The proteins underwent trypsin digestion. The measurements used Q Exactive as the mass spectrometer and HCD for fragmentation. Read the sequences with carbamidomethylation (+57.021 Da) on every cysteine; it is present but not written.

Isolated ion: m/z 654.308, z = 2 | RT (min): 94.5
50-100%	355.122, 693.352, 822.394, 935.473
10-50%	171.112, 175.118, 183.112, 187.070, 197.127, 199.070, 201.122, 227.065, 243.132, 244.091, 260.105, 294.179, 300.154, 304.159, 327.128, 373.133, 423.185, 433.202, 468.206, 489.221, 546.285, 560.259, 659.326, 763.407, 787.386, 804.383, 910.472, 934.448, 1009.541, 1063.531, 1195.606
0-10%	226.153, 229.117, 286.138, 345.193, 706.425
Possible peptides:
- EDQLEFLEER (99%)
Modified residues: none
Molecular formula: C56H86N14O22
Calculated monoisotopic mass: 1306.6041 Da
Neutral mass: 1306.601 Da
Matched peaks: 175.118 (y1), 304.159 (y2), 433.202 (y3), 546.285 (y4), 693.352 (y5), 822.394 (y6), 935.473 (y7), 1063.531 (y8), 373.133 (b3), 804.383 (y6-H2O), 227.065 (b2-H2O), 355.122 (b3-H2O), 468.206 (b4-H2O), 243.132 (int. LE), 244.091 (int. DQ)